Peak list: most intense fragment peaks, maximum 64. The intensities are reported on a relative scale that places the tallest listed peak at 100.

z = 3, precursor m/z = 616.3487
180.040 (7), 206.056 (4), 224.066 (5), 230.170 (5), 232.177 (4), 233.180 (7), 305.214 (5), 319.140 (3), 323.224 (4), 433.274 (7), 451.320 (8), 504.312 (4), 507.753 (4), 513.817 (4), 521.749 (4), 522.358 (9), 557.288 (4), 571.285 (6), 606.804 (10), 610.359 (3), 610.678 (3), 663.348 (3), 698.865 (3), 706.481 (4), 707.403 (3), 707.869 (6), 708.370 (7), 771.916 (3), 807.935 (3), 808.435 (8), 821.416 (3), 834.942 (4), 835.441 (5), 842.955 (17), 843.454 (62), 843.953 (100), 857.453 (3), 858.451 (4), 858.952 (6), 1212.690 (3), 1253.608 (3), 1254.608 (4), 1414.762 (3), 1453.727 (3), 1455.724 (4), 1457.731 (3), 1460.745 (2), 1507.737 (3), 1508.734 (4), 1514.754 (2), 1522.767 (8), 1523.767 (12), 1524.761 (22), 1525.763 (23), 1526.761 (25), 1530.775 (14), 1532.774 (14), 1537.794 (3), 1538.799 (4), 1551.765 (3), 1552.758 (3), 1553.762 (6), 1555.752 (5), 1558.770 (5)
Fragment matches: none made
Candidates, best first: no confident match
Precursor neutral mass: 1846.024 Da

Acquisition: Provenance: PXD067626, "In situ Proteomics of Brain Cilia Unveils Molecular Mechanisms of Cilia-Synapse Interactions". Biological source: Mus musculus. Recorded for this sample: extract: streptavidin-enriched biotinylated proteins; fraction: fraction 6. Protein cleavage by trypsin. How were the ions fragmented? By HCD.